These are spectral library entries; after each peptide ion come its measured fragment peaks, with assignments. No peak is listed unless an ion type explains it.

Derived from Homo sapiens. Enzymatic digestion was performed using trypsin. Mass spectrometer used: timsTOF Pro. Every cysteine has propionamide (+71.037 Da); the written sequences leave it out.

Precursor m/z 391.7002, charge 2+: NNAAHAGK
204.133	16	y2
275.171	37	y3
280.140	54	int(AAH)
281.135	9	b6-H2O 2+
300.130	20	b3
310.132	10	b7-NH3 2+
351.178	40	int(AAHA)
394.186	13	int(NAAH)
394.221	13	y4-H2O
412.233	86	y4
483.265	74	y5
554.306	100	y6
636.288	9	b7
651.326	46	y7-NH3
668.349	36	y7
Certainty: almost certain, 99%

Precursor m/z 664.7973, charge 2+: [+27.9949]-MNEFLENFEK
274.086	10	b2
276.159	6	y2
375.133	39	a3
386.105	13	b3-NH3
403.129	71	b3
423.225	27	y3
522.200	9	a4
533.174	11	b4-NH3
537.265	47	y4
550.196	42	b4
648.301	16	y5-H2O
655.779	6	prec-H2O 2+
656.282	14	prec-NH3 2+
761.379	9	y6-H2O
775.301	5	b6-NH3
779.393	100	y6
792.327	12	b6
926.463	87	y7
1037.487	5	y8-H2O
1055.501	18	y8
1152.505	5	y9-NH3
1169.532	6	y9
Certainty: highly likely, 90%